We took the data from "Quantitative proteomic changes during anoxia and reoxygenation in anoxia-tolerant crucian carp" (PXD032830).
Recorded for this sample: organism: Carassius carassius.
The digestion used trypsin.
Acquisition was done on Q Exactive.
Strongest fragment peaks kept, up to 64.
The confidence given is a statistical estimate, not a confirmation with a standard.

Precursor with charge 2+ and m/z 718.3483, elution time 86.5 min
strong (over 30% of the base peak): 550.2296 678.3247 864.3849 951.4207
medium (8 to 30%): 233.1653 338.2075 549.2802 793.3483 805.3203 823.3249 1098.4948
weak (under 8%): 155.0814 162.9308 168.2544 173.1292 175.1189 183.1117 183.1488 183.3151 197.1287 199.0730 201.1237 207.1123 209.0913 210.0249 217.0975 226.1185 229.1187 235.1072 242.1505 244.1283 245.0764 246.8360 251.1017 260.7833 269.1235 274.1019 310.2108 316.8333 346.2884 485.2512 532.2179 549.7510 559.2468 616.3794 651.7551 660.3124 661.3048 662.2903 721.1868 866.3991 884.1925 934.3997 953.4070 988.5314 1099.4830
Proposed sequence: [Gln->pyro-Glu]-QILFSADERMDK - firm
Modifications: cyclisation to pyroglutamate on the N-terminus
Calculated mass: 1434.6813 Da
Precursor mass error: +0.5 ppm
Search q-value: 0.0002
Stretches of unproven order: Q1-L3, R9-K12
Fragment matches: 549.28 = y4; 678.32 = y5; 793.35 = y6; 864.38 = y7; 951.42 = y8; 1098.49 = y9; 549.75 = y9^2+; 338.21 = b3; 244.13 = y2-H2O; 660.31 = y5-H2O; 661.30 = y5-NH3; 934.40 = y8-NH3; 207.11 = b2-H2O; 197.13 = a2; 310.21 = a3; 217.10 = internal FS-H2O; 235.11 = internal FS; 245.08 = internal DE; 274.10 = internal SAD; 532.22 = internal DERM